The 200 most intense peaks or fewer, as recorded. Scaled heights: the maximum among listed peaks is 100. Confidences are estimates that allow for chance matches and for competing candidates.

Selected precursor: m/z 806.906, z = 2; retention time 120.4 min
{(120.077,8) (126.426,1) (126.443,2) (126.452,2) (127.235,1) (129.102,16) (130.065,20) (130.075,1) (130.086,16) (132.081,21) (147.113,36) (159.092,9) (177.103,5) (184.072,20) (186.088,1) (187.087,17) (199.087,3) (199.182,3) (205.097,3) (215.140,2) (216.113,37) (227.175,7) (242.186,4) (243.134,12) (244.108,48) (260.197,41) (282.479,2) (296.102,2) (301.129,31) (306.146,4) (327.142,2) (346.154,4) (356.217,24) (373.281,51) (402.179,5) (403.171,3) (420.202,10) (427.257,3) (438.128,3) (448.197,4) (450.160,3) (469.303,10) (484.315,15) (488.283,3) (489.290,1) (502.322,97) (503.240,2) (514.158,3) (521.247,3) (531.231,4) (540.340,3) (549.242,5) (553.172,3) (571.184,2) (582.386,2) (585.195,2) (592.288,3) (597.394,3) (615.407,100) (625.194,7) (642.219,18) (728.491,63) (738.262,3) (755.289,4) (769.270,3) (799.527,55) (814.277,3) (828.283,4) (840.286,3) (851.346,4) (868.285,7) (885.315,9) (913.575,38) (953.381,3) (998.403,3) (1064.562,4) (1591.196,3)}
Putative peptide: GWGFTC[Trioxidation]NALLELLK
Match confidence: probable
Modified residues: trioxidation on C6 | Calculated monoisotopic mass: 1611.7967 Da | Intensity explained: 81% | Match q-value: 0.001 | Source protein: Importin N-terminal domain-containing protein (SMACR_04482, A0A8S9A044) | Observed mass: 1611.797 Da
Fragment matches:
- 615.407: y5
- 502.322: y4
- 728.491: y6
- 799.527: y7
- 373.281: y3
- 244.108: b2
- 260.197: y2
- 913.575: y8
- 216.113: a2
- 147.113: y1
- 301.129: b3
- 356.217: int. LLE
- 129.102: y1-H2O
- 130.086: y1-NH3
- 484.315: y4-H2O
- 243.134: int. LE
- 420.202: a4
- 469.303: int. LLEL
- 885.315: b8
- 159.092: imm. W
- 227.175: int. LL
- 868.285: b8-NH3
- 177.103: int. GF-CO
- 549.242: b5
- 448.197: b4
- 242.186: y2-H2O
- 306.146: int. GFT
- 1064.562: y9
- 531.231: b5-H2O
- 998.403: b9
- 597.394: y5-H2O
- 427.257: int. ALLE
- 199.182: int. LL-CO
- 438.128: int. TC[Trioxidation]NA
- 514.158: int. FTC[Trioxidation]N
- 205.097: int. GF
- 814.277: b7
- 521.247: a5
- 215.140: int. LE-CO
- 186.088: int. NA

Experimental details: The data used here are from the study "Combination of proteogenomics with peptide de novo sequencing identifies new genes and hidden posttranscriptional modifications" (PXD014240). The sample comes from Sordaria macrospora. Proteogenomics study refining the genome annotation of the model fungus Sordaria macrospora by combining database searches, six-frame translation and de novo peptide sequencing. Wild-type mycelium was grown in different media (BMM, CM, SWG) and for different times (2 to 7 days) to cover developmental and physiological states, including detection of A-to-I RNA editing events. The sample: strain: R19027 (wild type); genotype: wild type; genome: PRJNA391581; material: mycelium; time: 7 days; medium: BMM liquid medium; method: trypsin digestion, pH 8. The sample was digested using trypsin.